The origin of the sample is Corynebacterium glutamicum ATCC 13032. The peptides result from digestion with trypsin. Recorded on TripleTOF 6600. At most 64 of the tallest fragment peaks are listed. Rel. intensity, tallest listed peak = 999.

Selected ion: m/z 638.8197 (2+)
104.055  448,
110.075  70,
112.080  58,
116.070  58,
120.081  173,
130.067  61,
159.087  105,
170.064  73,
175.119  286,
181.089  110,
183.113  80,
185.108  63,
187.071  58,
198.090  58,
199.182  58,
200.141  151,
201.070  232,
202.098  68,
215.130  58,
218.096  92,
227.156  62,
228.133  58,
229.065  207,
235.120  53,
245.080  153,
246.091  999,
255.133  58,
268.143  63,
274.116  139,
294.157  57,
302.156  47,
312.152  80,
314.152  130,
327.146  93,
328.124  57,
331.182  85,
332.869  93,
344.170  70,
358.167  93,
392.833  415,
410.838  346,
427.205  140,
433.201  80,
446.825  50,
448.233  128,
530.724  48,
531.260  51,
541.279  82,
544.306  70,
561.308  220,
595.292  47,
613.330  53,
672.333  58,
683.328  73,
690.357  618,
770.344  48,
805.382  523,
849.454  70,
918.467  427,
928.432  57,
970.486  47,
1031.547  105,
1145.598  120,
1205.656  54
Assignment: MNIIDELSWR - 0.99
Mods: none
Molecular formula: C56H89N15O17S
Intensity explained: 53%
Bonds covered: 8 of 9
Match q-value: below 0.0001
Protein match: Tyrosine--tRNA ligase (tyrS, Q8NQM8)
Position in protein: 1-10
Organism: Corynebacterium glutamicum
Order not shown by the fragments: S8-W9
Assignments:
104.055  448 "imm(M)",
110.075  70 "?",
112.080  58 "?",
116.070  58 "?",
120.081  173 "?",
130.067  61 "?",
159.087  105 "?",
170.064  73 "?",
175.119  286 "y1",
181.089  110 "?",
183.113  80 "?",
185.108  63 "?",
187.071  58 "?",
198.090  58 "?",
199.182  58 "?",
200.141  151 "internal-NI-CO",
201.070  232 "?",
202.098  68 "?",
215.130  58 "?",
218.096  92 "a2",
227.156  62 "?",
228.133  58 "internal-NI",
229.065  207 "b2-NH3",
235.120  53 "?",
245.080  153 "?",
246.091  999 "b2",
255.133  58 "?",
268.143  63 "?",
274.116  139 "internal-SW",
294.157  57 "?",
302.156  47 "?",
312.152  80 "?",
314.152  130 "?",
327.146  93 "?",
328.124  57 "?",
331.182  85 "a3",
332.869  93 "?",
344.170  70 "y2-NH3",
358.167  93 "?",
392.833  415 "?",
410.838  346 "?",
427.205  140 "?",
433.201  80 "?",
446.825  50 "?",
448.233  128 "y3",
530.724  48 "?",
531.260  51 "?",
541.279  82 "?",
544.306  70 "?",
561.308  220 "y4",
595.292  47 "?",
613.330  53 "?",
672.333  58 "?",
683.328  73 "?",
690.357  618 "y5",
770.344  48 "?",
805.382  523 "y6",
849.454  70 "?",
918.467  427 "y7",
928.432  57 "?",
970.486  47 "?",
1031.547  105 "y8",
1145.598  120 "y9",
1205.656  54 "?"